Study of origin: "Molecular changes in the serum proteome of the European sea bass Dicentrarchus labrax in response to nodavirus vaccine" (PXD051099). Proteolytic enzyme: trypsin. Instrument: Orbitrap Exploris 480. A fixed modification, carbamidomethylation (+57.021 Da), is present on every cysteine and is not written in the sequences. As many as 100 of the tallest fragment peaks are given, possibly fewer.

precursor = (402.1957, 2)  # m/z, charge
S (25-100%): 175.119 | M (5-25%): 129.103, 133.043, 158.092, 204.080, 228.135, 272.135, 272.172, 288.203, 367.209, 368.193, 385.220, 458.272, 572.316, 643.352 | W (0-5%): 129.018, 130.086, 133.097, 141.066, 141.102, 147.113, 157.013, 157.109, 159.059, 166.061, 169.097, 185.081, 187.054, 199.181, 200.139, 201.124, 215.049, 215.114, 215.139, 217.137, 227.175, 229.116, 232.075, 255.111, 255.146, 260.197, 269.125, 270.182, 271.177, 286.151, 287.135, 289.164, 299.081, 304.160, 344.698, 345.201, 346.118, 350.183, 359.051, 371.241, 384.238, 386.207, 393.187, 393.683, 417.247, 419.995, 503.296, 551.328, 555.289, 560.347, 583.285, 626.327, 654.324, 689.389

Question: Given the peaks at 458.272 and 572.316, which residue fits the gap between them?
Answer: The observed gap, 114.044, agrees with the residue mass of asparagine (N), 114.043.

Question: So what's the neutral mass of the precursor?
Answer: 802.377 Da = 2 × (m/z − 1.00728).

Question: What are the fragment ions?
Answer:
ion	m/z
y1 +R	175.12
y2 +P	272.17
y3 +V	371.24
y4 +S	458.27
y5 +N	572.32
y6 +A	643.35
b2 +CA	232.08
b3 +N	346.12
y1-H2O	157.11
y1-NH3	158.09
y2-NH3	255.15
y5-NH3	555.29
y6-NH3	626.33
a1	133.04
a2	204.08
prec-H2O²⁺	393.19
prec-NH3²⁺	393.68

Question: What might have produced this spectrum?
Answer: CANSVPR
Conf.: 99%

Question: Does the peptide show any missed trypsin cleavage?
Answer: None.

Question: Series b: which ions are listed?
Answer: b2 and b3.

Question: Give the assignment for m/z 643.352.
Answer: What appears at m/z 643.352 is y6, namely the last 6 residues (ANSVPR), charge 1+.